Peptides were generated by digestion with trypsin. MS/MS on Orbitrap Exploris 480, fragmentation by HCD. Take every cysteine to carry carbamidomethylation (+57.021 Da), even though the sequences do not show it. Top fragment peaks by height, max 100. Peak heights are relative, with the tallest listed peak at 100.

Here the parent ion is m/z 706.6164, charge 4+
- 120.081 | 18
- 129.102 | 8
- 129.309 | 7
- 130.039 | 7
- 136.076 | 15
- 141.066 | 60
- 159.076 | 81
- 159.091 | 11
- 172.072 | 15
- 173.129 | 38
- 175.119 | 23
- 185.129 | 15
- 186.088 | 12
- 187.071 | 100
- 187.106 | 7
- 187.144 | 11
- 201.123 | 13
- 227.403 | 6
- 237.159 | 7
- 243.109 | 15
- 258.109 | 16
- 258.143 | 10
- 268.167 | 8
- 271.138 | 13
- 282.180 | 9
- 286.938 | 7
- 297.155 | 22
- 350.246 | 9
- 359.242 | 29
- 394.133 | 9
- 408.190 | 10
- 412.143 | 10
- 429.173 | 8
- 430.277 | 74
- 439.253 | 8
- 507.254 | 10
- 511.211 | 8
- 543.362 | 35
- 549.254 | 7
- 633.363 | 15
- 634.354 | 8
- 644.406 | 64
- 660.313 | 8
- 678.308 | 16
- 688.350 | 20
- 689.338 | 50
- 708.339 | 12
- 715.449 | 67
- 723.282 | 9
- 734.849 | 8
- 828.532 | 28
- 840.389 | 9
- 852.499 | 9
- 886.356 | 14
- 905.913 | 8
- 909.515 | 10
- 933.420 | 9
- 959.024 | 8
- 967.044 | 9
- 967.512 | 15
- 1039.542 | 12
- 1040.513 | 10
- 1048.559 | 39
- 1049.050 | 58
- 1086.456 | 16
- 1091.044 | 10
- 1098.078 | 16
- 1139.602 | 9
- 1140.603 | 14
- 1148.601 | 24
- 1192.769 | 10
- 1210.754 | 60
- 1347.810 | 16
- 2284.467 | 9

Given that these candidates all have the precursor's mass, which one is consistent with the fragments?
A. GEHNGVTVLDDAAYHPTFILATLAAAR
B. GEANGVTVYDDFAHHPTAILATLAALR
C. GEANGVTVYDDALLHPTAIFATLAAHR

B - GEANGVTVYDDFAHHPTAILATLAALR. Matched fragment ions of the b and y series: 2 for A, 16 for B and 8 for C.

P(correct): 0.99
Interpreted peaks:
- 175.119: y1
- 359.242: y3
- 430.277: y4
- 543.362: y5
- 644.406: y6
- 715.449: y7
- 828.532: y8
- 1210.754: y12
- 1347.810: y13
- 909.515: y17++
- 1048.559: y19++
- 1098.078: y20++
- 1148.601: y21++
- 187.071: b2
- 258.109: b3
- 429.173: b5
- 1039.542: y19-H2O++
- 1139.602: y21-H2O++
- 412.143: b5-NH3
- 511.211: b6-NH3
- 933.420: b18-NH3++
- 159.076: a2
- 172.072: internal NG
- 173.129: internal VT-CO
- 185.129: internal AI
- 186.088: internal AN
- 201.123: internal VT
- 243.109: internal ANG
- 258.143: internal GVT
- 271.138: internal NGV
- 120.081: immonium F
- 136.076: immonium Y